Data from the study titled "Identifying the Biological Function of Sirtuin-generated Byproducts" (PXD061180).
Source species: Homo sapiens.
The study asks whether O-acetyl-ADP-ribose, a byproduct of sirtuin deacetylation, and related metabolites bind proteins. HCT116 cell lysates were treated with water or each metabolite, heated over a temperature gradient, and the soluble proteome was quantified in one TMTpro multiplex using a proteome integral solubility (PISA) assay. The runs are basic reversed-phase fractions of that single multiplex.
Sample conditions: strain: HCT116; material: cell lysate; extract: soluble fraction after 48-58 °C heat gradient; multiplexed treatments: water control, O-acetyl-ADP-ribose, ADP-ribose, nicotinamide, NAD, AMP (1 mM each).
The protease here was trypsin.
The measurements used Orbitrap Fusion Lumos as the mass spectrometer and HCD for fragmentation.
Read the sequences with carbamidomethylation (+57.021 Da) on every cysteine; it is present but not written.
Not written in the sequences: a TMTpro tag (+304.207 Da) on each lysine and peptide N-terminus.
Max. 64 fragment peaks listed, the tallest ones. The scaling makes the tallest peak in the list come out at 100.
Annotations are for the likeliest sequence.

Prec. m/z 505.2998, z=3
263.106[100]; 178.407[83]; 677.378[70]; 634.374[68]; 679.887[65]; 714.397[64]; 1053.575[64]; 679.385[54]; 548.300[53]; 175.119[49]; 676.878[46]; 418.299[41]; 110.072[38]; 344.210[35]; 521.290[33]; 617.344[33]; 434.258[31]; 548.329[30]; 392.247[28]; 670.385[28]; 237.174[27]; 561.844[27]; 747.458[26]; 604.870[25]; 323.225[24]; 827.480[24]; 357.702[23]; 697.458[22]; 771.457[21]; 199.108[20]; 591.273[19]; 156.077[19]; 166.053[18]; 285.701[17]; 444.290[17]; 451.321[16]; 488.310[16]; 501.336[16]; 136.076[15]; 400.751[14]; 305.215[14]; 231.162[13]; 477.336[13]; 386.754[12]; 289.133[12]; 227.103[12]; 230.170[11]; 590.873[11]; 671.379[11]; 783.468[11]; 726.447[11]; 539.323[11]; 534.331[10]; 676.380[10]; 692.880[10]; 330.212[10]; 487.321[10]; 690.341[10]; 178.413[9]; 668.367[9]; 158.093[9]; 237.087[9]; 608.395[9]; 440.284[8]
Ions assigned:
| m/z | ion |
|---|---|
| 158.09 | y1-NH3+ |
| 175.12 | y1+ |
| 231.16 | b1++ |
| 289.13 | y2-NH3+ |
| 305.22 | tag ion |
| 344.21 | b3++ |
| 357.70 | y6++ |
| 400.75 | b4++ |
| 539.32 | b7-H2O++ |
| 548.33 | b7++ |
| 604.87 | b8++ |
| 617.34 | y5+ |
| 670.39 | b9++ |
| 714.40 | y6+ |
| 783.47 | b4-NH3+ |
| 827.48 | y7+ |
| 1053.58 | y9+ |
Proposed sequence: RPELPPTLMR (confidence 0.99)
Elemental formula: C61[13C]7H117N17[15N]2O17S
Bond coverage: 7 of 9
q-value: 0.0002
Source protein: Kanadaptin (SLC4A1AP, Q9BWU0)
Residues: 577-586
Taxon: Homo sapiens
Measured neutral mass: 1512.878 Da
Residues whose order the peaks leave open: P2-E3, P6-T7